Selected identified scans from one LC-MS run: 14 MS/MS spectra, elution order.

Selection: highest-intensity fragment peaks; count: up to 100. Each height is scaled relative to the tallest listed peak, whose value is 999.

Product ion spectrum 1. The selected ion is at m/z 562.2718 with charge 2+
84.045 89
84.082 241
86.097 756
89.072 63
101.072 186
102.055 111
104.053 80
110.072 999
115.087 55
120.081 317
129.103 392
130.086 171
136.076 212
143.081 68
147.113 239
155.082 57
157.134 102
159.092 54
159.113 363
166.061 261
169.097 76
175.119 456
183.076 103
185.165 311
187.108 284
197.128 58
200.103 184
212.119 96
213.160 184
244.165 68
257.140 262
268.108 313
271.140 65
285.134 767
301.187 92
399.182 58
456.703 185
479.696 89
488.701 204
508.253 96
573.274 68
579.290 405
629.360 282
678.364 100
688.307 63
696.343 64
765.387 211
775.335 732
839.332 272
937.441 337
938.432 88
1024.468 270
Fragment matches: 175.119 -> y1 | 579.290 -> y5 | 159.113 -> a2 | 937.441 -> y9 | 187.108 -> b2 | 1024.468 -> y10 | 765.387 -> y7 | 678.364 -> y6 | 508.253 -> y4 | 104.053 -> M immonium | 169.097 -> b2-18
First choice: VSGDSVATTMR (firm)
Formula: C44H78N14O18S
Protein match: Sulfur carrier protein FdhD (mobB/FdhD, Q1CVQ3)
Residues: 214-224

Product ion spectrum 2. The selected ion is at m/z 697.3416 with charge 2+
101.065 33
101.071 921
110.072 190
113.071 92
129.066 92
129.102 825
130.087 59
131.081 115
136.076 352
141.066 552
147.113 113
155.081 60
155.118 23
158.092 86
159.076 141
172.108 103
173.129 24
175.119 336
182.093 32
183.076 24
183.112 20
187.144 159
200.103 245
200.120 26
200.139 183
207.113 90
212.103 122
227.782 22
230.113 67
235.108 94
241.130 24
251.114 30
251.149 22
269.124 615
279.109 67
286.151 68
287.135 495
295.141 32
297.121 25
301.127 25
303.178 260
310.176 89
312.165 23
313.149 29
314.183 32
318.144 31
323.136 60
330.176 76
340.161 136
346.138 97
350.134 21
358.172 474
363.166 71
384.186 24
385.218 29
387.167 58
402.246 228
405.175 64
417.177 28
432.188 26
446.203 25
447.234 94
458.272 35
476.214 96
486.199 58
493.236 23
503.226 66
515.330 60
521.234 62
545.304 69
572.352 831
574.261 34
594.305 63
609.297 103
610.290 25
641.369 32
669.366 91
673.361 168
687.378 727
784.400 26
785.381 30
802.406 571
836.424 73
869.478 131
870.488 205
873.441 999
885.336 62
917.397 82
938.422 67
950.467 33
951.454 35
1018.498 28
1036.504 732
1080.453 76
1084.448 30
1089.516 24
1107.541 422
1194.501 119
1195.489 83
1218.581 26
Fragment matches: 873.441 -> y8 | 101.071 -> Q immonium | 572.352 -> y5 | 1036.504 -> y9 | 687.378 -> y6 | 269.124 -> b3-18 | 802.406 -> y7 | 141.066 -> b2-18 | 287.135 -> b3 | 358.172 -> b4 | 1107.541 -> y10 | 136.076 -> Y immonium | 175.119 -> y1 | 303.178 -> y2 | 200.103 -> int QA | 402.246 -> y3 | 159.076 -> b2 | 340.161 -> b4-18 | 212.103 -> int TQ-18 | 131.081 -> a2 | 172.108 -> int QA-28 | 609.297 -> y11-18^2 | 235.108 -> int AY | 669.366 -> y6-18 | 207.113 -> int AY-28 | 158.092 -> y1-17 | 330.176 -> a4 | 363.166 -> int QAY | 286.151 -> y2-17 | 230.113 -> int TQ | 503.226 -> b5-18 | 521.234 -> b5 | 515.330 -> y4 | 574.261 -> b6-18 | 785.381 -> y7-17 | 385.218 -> y3-17 | 1018.498 -> y9-18 | 1218.581 -> y11-17 | 784.400 -> y7-18 | 350.134 -> int YAD
First choice: GTQAYADDGIVQR (firm)
Formula: C58H92N18O22
Protein match: Delta-aminolevulinic acid dehydratase (hemB, Q1D4Z5)
Residues: 102-114

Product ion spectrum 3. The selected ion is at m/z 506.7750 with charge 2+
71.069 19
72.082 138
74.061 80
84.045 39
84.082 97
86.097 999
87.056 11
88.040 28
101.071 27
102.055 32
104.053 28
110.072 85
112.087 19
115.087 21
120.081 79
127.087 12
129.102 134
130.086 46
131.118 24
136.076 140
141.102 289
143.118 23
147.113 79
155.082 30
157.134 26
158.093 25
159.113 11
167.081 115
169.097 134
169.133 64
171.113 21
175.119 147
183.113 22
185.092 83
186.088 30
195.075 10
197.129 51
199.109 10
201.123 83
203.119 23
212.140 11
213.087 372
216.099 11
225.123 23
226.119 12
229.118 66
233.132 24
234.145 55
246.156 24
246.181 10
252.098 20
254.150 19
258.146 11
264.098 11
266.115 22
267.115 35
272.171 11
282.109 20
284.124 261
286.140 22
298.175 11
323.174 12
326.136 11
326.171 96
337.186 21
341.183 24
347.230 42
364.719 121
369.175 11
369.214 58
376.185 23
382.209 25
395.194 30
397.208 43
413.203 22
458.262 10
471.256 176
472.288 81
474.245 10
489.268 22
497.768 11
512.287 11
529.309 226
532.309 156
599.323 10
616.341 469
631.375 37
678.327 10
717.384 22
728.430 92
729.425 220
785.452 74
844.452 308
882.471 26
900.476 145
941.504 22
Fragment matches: 86.097 -> L/I immonium | 616.341 -> y6 | 213.087 -> int PD | 844.452 -> y8 | 141.102 -> a2 | 284.124 -> b3 | 529.309 -> y5 | 729.425 -> y7 | 471.256 -> y9^2 | 175.119 -> y1 | 169.097 -> b2 | 167.081 -> int PS-18 | 326.171 -> int PDL | 201.123 -> int LS | 185.092 -> int PS | 472.288 -> y4 | 229.118 -> int DL | 369.214 -> a4 | 397.208 -> b4 | 155.082 -> int GP | 88.040 -> D immonium | 158.093 -> y1-17 | 266.115 -> b3-18 | 941.504 -> y9 | 183.113 -> int LS-18 | 413.203 -> int PDLS | 112.087 -> R-17 immonium | 127.087 -> int GP-28 | 258.146 -> int LSG | 497.768 -> precursor-18^2 | 512.287 -> y5-17 | 298.175 -> int PSL
First choice: APDLSGPSLR (firm)
Formula: C43H73N13O15
Protein match: Receptor family ligand-binding protein (MXAN_1151, Q1DD62)
Residues: 299-308

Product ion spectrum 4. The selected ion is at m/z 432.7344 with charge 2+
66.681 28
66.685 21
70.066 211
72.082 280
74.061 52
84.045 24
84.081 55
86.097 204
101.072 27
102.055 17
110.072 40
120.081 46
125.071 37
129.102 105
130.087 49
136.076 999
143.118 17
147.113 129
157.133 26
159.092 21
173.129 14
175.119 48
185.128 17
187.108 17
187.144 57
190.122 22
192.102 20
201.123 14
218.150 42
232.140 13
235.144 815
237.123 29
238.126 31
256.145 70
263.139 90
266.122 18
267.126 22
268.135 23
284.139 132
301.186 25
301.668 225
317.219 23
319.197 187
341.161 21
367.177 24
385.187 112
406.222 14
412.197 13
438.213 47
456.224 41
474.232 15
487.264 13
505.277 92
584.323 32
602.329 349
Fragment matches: 136.076 -> Y immonium | 235.144 -> a2 | 602.329 -> y5 | 72.082 -> V immonium | 301.668 -> y5^2 | 70.066 -> P immonium | 319.197 -> y3 | 284.139 -> int PW | 147.113 -> y1 | 385.187 -> int PWT | 129.102 -> y1-18 | 505.277 -> y4 | 263.139 -> b2 | 256.145 -> int PW-28 | 84.081 -> K-17 immonium | 74.061 -> T immonium | 130.087 -> y1-17 | 218.150 -> y2 | 456.224 -> int PWTA | 584.323 -> y5-18 | 301.186 -> y3-18 | 367.177 -> int PWT-18 | 159.092 -> W immonium | 201.123 -> y2-17 | 487.264 -> y4-18
First choice: YVPWTAK (firm)
Formula: C43H61N9O10
Protein match: Phosphomethylpyrimidine synthase (thiC, Q1D4L3)
Residues: 332-338

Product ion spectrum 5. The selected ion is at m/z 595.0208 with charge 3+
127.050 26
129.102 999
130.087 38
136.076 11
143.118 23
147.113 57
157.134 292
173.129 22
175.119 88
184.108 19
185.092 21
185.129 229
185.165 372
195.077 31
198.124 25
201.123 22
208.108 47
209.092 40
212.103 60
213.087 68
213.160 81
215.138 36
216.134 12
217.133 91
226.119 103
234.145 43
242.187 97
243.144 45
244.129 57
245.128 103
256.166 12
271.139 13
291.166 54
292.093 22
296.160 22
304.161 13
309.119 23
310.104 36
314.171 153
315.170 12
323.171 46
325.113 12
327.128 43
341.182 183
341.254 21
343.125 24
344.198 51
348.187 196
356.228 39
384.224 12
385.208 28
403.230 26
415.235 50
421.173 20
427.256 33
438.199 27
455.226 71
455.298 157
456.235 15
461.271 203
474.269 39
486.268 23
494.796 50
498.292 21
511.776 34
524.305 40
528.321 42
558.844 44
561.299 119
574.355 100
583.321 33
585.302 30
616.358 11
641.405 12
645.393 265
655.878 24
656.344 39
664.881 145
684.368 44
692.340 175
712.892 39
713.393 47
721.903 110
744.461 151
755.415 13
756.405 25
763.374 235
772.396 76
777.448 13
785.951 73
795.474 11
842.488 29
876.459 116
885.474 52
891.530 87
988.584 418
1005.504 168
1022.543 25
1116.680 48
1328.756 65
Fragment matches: 129.102 -> y1-18 | 988.584 -> y10 | 185.165 -> a2 | 645.393 -> y7 | 461.271 -> y5 | 348.187 -> y4 | 341.182 -> int PDK | 455.298 -> b4 | 744.461 -> y8 | 664.881 -> y13^2 | 721.903 -> y14^2 | 574.355 -> y6 | 891.530 -> y9 | 213.160 -> b2 | 785.951 -> y15^2 | 455.226 -> int KNPD | 1328.756 -> y13 | 147.113 -> y1 | 291.166 -> y3 | 344.198 -> int PFV | 415.235 -> int PFVA | 494.796 -> y10^2 | 1116.680 -> y11 | 713.393 -> y14-17^2 | 684.368 -> int PDKPFV | 558.844 -> y11^2 | 234.145 -> y2 | 327.128 -> int NPD | 528.321 -> int PFVAI | 524.305 -> y15^3 | 712.892 -> y14-18^2 | 356.228 -> int LKN | 130.087 -> y1-17 | 585.302 -> int PDKPF | 842.488 -> y16^2 | 655.878 -> y13-18^2 | 341.254 -> b3 | 216.134 -> y2-18 | 641.405 -> int PFVAIL | 616.358 -> y12^2 | 795.474 -> b7
First choice: VLKNPDKPFVAILGGSK (firm)
Formula: C83H139N21O22
Protein match: Phosphoglycerate kinase (pgk, Q1D8J0)
Residues: 182-198
Probable second peptide in the scan: GDTSIAAFHLGTQPVDR, charge 3, m/z 595.64; its peaks: 175.119 -> y1 | 486.268 -> y4 | 772.396 -> y7 | 885.474 -> y8 | 1022.543 -> y9

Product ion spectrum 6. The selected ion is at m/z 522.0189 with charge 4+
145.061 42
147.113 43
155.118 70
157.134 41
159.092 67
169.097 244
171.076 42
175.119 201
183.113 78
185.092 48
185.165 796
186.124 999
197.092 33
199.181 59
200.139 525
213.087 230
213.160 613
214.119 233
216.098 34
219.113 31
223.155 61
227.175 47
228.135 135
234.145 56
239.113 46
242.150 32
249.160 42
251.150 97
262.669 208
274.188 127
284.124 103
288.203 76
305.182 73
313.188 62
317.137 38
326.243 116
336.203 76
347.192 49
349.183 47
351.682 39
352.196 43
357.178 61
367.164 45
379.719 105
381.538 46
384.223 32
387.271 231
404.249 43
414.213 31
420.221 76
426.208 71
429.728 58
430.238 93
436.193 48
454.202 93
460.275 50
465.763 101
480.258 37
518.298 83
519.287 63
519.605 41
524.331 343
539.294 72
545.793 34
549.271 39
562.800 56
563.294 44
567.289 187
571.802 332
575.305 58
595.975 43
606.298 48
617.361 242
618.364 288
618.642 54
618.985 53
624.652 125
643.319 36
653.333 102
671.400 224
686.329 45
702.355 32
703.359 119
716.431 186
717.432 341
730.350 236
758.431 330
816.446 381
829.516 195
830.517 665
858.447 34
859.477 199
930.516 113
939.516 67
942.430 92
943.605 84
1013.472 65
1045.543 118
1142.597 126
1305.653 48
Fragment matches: 186.124 -> a2 | 524.331 -> y4 | 571.802 -> y10^2 | 758.431 -> y6 | 214.119 -> b2 | 387.271 -> y3 | 671.400 -> y5 | 262.669 -> y4^2 | 175.119 -> y1 | 859.477 -> y7 | 274.188 -> y2 | 1142.597 -> y10 | 624.652 -> y17^3 | 1045.543 -> y9 | 930.516 -> y8 | 379.719 -> y6^2 | 284.124 -> b3-17 | 653.333 -> y11^2 | 465.763 -> y8^2 | 336.203 -> y5^2 | 562.800 -> y10-18^2 | 1305.653 -> y11 | 349.183 -> y9^3 | 381.538 -> y10^3 | 563.294 -> y10-17^2 | 352.196 -> int THL | 216.098 -> int SGA | 197.092 -> b2-17 | 414.213 -> int HLY
First choice: NVSGATHLYPDATSFHLVR (firm)
Formula: C93H141N27O28
Protein match: Histidinol-phosphate aminotransferase (hisC, Q1D556)
Residues: 55-73
Probable second peptide in the scan: VLLVVNVASK, charge 2, m/z 521.34; its peaks: 147.113 -> y1 | 213.160 -> b2 | 234.145 -> y2 | 305.182 -> y3 | 326.243 -> b3 | 404.249 -> y4 | 617.361 -> y6 | 716.431 -> y7 | 829.516 -> y8

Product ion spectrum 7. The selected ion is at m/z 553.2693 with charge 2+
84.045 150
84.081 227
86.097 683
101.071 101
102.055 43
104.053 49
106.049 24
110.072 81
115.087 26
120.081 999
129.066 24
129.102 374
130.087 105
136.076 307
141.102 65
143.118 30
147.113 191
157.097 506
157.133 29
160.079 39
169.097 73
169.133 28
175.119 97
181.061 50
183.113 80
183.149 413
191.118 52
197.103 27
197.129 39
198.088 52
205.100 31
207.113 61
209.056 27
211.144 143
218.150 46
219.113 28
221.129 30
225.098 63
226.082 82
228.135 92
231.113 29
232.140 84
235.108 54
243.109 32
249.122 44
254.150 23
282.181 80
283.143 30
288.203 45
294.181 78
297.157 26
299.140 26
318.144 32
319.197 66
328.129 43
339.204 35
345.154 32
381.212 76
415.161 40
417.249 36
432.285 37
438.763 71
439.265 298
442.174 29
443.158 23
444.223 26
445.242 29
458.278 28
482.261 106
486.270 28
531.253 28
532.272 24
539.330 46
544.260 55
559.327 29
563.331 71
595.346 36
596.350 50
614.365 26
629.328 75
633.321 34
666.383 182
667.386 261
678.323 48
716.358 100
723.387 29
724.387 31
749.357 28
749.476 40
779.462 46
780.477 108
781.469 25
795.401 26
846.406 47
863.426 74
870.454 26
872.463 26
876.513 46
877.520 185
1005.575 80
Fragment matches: 120.081 -> F immonium | 129.102 -> y1-18 | 84.081 -> K-17 immonium | 147.113 -> y1 | 84.045 -> Q-17 immonium | 482.261 -> y4 | 130.087 -> y1-17 | 101.071 -> a1 | 716.358 -> y6 | 226.082 -> b2-17 | 294.181 -> y2 | 381.212 -> y3 | 629.328 -> y5 | 863.426 -> y7 | 225.098 -> b2-18 | 544.260 -> precursor-18^2 | 846.406 -> y7-17 | 243.109 -> b2
First choice: QNFSFTSFK (firm)
Formula: C52H72N12O15
Protein match: Uncharacterized protein (MXAN_6757, Q1CXJ9)
Residues: 63-71
Probable second peptide in the scan: VGAPIAYLTAK, charge 2, m/z 552.33; its peaks: 157.097 -> b2 | 218.150 -> y2 | 228.135 -> b3 | 319.197 -> y3 | 595.346 -> y5 | 666.383 -> y6 | 779.462 -> y7 | 876.513 -> y8

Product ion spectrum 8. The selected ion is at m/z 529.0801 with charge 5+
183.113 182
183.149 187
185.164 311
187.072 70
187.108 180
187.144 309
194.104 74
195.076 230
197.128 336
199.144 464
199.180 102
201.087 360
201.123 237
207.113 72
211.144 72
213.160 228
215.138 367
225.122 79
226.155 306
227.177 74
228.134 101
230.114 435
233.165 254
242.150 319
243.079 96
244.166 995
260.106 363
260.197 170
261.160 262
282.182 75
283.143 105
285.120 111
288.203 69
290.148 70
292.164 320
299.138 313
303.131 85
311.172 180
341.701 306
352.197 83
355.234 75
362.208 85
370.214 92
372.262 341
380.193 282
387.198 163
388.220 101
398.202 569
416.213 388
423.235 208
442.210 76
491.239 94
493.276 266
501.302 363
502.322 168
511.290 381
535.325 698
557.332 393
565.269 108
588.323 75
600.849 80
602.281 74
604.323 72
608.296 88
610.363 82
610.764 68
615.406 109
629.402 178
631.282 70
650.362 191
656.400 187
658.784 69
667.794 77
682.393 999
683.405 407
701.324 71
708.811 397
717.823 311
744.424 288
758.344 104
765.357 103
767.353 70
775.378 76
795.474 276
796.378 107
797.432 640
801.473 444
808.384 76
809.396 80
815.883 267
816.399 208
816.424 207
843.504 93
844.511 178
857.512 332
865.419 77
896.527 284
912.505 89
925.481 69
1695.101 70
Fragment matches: 682.393 -> y5 | 244.166 -> y2 | 535.325 -> y4 | 199.144 -> b2 | 416.213 -> int VTQS | 372.262 -> y3 | 226.155 -> y2-18 | 341.701 -> y5^2 | 896.527 -> y7 | 795.474 -> y6 | 285.120 -> int QSS-18 | 228.134 -> y5^3 | 303.131 -> int QSS | 362.208 -> int TLF | 808.384 -> b14-17^2 | 282.182 -> b3-18 | 355.234 -> y3-17
First choice: VVTQSSDKEFHC(+57.02)LTITLFYKPK (good)
Formula: C121H189N29O35S
Protein match: Uncharacterized protein (MXAN_5881, Q1D005)
Residues: 48-69

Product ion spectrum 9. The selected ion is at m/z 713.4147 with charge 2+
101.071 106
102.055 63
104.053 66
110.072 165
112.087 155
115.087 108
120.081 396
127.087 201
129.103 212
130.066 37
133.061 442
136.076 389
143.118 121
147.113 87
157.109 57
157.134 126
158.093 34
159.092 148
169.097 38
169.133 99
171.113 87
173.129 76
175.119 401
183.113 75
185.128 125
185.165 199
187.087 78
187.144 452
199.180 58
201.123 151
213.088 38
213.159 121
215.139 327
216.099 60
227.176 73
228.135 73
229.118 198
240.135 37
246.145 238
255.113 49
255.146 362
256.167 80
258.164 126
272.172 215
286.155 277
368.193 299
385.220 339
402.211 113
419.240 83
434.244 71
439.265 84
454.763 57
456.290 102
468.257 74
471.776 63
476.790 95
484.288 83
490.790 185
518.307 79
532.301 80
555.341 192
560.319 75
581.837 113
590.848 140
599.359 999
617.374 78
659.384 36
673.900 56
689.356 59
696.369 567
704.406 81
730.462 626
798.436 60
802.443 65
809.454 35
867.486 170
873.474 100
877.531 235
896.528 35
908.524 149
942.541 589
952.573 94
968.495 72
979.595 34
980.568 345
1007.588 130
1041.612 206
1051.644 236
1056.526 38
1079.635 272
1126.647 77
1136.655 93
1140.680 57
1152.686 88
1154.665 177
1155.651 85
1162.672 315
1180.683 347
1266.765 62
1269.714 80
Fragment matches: 599.359 -> y10^2 | 730.462 -> y6 | 942.541 -> y8 | 696.369 -> b6 | 175.119 -> y1 | 120.081 -> F immonium | 255.146 -> y2-17 | 1180.683 -> y10-17 | 385.220 -> b3 | 368.193 -> b3-17 | 272.172 -> y2 | 1041.612 -> y9 | 185.165 -> int LV-28 | 229.118 -> b2 | 1154.665 -> b10 | 112.087 -> R-17 immonium | 201.123 -> a2 | 908.524 -> b8 | 590.848 -> y10-17^2 | 1007.588 -> b9 | 213.159 -> int LV | 402.211 -> y3-17 | 456.290 -> a4 | 1136.655 -> b10-18 | 484.288 -> b4 | 419.240 -> y3 | 704.406 -> precursor-18^2 | 518.307 -> y4 | 617.374 -> y5 | 468.257 -> int DRVP | 471.776 -> y8^2 | 157.109 -> y1-18 | 454.763 -> b8^2 | 213.088 -> int PD | 809.454 -> b7 | 158.093 -> y1-17 | 979.595 -> a9
First choice: LDRVPDLVVFPR (firm)
Formula: C66H108N18O17
Protein match: Oxidase, FAD binding (MXAN_1676, Q1DBP5)
Residues: 161-172

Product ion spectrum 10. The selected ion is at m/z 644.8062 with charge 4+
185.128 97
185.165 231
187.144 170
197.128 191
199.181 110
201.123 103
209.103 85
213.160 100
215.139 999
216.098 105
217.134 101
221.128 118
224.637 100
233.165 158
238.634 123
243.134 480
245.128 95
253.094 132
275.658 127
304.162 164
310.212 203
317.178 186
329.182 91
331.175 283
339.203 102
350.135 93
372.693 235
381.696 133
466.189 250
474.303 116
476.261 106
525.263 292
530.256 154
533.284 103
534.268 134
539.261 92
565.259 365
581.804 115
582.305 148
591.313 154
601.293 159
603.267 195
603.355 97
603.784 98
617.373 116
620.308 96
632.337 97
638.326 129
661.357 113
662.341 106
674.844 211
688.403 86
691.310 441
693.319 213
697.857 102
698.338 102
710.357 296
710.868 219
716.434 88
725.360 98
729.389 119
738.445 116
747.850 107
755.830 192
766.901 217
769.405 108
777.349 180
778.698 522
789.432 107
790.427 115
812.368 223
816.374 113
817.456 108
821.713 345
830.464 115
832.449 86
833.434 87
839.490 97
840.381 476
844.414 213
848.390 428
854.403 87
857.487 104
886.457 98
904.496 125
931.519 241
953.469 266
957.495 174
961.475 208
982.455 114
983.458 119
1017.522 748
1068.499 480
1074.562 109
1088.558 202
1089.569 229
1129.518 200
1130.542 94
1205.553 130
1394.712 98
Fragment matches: 215.139 -> a2 | 778.698 -> y18^3 | 243.134 -> b2 | 1068.499 -> y8 | 840.381 -> y6 | 565.259 -> y4 | 821.713 -> y19^3 | 953.469 -> y7 | 466.189 -> y3 | 812.368 -> b13^2 | 693.319 -> y5 | 1205.553 -> y9 | 603.784 -> b10-18^2
First choice: LEVQRPDEEQFHDIFQVMC(+57.02)R (good)
Formula: C111H170N32O35S2
Protein match: ATPase (MXAN_3976, Q1D5B7)
Residues: 463-482

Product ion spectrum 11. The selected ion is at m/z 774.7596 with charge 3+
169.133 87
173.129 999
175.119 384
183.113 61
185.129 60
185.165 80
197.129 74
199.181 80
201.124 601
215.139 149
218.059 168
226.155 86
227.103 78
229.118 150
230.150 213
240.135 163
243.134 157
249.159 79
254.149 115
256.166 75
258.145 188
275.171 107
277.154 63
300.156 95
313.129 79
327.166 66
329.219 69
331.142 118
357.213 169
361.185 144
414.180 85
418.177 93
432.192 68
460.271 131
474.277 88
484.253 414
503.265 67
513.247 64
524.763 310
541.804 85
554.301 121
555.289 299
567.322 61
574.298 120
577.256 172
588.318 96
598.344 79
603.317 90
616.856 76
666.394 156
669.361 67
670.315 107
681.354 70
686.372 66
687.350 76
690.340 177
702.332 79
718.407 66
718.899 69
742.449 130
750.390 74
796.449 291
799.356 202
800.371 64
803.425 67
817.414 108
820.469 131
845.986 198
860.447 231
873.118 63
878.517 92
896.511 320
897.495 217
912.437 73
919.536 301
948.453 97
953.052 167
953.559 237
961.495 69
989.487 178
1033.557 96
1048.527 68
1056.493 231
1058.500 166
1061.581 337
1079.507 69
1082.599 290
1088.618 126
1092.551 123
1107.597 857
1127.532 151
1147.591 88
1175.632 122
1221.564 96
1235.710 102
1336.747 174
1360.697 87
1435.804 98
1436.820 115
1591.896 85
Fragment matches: 173.129 -> a2 | 1107.597 -> y9 | 201.124 -> b2 | 175.119 -> y1 | 1061.581 -> y19^2 | 896.511 -> y16^2 | 796.449 -> y14^2 | 953.559 -> y17^2 M+1 | 230.150 -> a3 | 845.986 -> y15^2 | 258.145 -> b3 | 1336.747 -> y11 | 357.213 -> int TVGV | 953.052 -> y17^2 | 240.135 -> b3-18 | 554.301 -> y9^2 | 331.142 -> int LGC(+57.02) | 1435.804 -> y12 | 418.177 -> b4 | 603.317 -> y5 | 474.277 -> y4 | 1591.896 -> y14 | 256.166 -> int VGV | 750.390 -> y6 | 329.219 -> int VTK | 432.192 -> int GC(+57.02)LT | 718.407 -> y12^2 | 513.247 -> b5-18 | 183.113 -> b2-18
First choice: SLGC(+57.02)LTVGVVTKPFLFEGNKR (firm)
Formula: C105H172N28O29S
Protein match: Cell division protein FtsZ (ftsZ, Q1D0T7)
Residues: 122-142
Probable second peptide in the scan: RPALEVPGVYLAGSLEDAPPDR, charge 3, m/z 774.74; its peaks: 484.253 -> y4 | 555.289 -> y5 | 567.322 -> b5 | 666.394 -> b6 | 670.315 -> y6 | 799.356 -> y7 | 820.469 -> b8 | 912.437 -> y8 | 919.536 -> b9 | 1056.493 -> y10 | 1082.599 -> b10 | 1127.532 -> y11

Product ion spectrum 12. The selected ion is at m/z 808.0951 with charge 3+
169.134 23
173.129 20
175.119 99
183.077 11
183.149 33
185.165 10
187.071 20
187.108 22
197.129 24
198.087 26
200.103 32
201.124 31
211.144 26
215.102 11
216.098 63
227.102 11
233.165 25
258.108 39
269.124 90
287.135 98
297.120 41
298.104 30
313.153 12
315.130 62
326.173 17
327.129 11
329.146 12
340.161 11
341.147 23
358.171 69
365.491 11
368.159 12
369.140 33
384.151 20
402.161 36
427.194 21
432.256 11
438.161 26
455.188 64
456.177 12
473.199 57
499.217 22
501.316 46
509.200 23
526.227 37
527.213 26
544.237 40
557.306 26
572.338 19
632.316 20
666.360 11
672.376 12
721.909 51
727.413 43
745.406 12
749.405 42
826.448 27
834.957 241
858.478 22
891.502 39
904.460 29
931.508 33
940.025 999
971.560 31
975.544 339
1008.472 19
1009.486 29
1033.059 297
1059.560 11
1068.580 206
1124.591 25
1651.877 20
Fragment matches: 940.025 -> y17^2 | 975.544 -> y18^2 | 1033.059 -> y19^2 | 834.957 -> y15^2 | 1068.580 -> y20^2 | 175.119 -> y1 | 287.135 -> b3 | 269.124 -> b3-18 | 358.171 -> b4 | 455.188 -> b5-18 | 216.098 -> int SQ | 315.130 -> int QAD | 473.199 -> b5 | 721.909 -> y13^2 | 501.316 -> y5 | 727.413 -> y7 | 544.237 -> b6 | 258.108 -> int ADA | 891.502 -> y16^2 | 526.227 -> b6-18 | 402.161 -> int SQAD | 183.149 -> int PL-28 | 931.508 -> y17-17^2 | 200.103 -> int QA | 826.448 -> y15-17^2 | 527.213 -> b6-17 | 198.087 -> int SQ-18 | 211.144 -> int PL | 1124.591 -> b22^2 | 341.147 -> b4-17 | 187.071 -> int AD | 1651.877 -> y15-17 | 572.338 -> y10^2 | 326.173 -> int PEV | 456.177 -> b5-17 | 672.376 -> y12^2 | 227.102 -> int PE | 340.161 -> b4-18
First choice: ASQADAPLPEVAEFLRPEGGLVR (firm)
Formula: C107H172N30O34
Protein match: Type VI secretion protein IcmF (MXAN_4804, Q1D308)
Residues: 986-1008

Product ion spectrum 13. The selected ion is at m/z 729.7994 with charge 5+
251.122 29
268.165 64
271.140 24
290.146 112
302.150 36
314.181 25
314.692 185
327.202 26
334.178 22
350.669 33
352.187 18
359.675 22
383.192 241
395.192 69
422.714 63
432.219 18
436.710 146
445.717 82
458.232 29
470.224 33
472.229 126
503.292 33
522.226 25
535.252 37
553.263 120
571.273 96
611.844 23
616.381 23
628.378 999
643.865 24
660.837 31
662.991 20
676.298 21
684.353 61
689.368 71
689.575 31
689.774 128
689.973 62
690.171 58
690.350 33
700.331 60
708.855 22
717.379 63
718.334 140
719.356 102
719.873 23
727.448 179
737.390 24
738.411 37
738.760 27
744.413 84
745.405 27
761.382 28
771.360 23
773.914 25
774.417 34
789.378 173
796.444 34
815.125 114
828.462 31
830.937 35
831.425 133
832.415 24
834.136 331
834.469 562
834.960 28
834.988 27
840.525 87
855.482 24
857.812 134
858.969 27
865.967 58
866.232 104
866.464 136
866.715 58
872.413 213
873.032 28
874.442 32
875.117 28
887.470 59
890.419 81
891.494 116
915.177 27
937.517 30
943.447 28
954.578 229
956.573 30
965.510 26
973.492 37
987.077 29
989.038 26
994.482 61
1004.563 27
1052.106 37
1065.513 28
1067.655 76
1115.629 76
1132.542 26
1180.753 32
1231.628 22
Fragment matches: 628.378 -> y5 | 834.469 -> y23^3 M+1 | 834.136 -> y23^3 | 383.192 -> int PGID | 954.578 -> y8 | 314.692 -> y5^2 | 727.448 -> y6 | 857.812 -> y24^3 | 891.494 -> y25^3 | 815.125 -> y22^3 | 290.146 -> y2 | 571.273 -> int PGIDST | 840.525 -> y7 | 1115.629 -> y19^2 | 1067.655 -> y9 | 268.165 -> int LPG | 973.492 -> b10 | 470.224 -> int PGIDS | 1180.753 -> y10 | 987.077 -> y17^2 | 873.032 -> y15^2 | 915.177 -> y26^3 | 327.202 -> int NLV | 271.140 -> int GGGV | 737.390 -> b8-18
First choice: ALPGIDSTFATAGGGVQEEVHKGELLINLVPLKDR (good)
Formula: C162H266N44O51
Protein match: RND transporter, hydrophobe/amphiphile efflux-1 (HAE1) family (MXAN_2967, Q1D847)
Residues: 583-617

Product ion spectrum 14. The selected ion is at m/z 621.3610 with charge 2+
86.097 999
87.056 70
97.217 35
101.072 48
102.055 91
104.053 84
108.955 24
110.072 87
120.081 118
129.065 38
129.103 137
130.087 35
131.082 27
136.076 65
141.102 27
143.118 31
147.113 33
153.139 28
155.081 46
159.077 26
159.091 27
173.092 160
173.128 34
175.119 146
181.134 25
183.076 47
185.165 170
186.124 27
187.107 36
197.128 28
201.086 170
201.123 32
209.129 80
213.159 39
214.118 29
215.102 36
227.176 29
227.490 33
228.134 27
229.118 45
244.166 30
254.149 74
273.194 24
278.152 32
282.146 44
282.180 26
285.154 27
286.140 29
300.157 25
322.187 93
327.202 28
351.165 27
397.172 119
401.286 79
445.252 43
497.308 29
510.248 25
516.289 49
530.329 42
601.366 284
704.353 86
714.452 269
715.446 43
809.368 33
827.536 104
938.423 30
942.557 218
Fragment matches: 86.097 -> L/I immonium | 601.366 -> y5 | 714.452 -> y6 | 942.557 -> y8 | 201.086 -> b2 | 173.092 -> a2 | 175.119 -> y1 | 397.172 -> b4-18 | 827.536 -> y7 | 102.055 -> a1 | 401.286 -> y3 | 183.076 -> b2-18 | 229.118 -> int DL | 282.146 -> b3-18 | 530.329 -> y4 | 187.107 -> int VD-28 | 215.102 -> int VD | 201.123 -> int DL-28 | 286.140 -> int AVD | 227.176 -> int LL | 300.157 -> b3 | 510.248 -> b5-18
First choice: EAVDLLAELLR (firm)
Formula: C55H96N14O18
Protein match: Aminopeptidase N (MXAN_0644, Q1DEL1)
Residues: 748-758

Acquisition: The specimen is from Myxococcus xanthus DK 1622. The sample: strain: DK1622 derivative. The protein sample was treated with trypsin for digestion. Run on Q Exactive.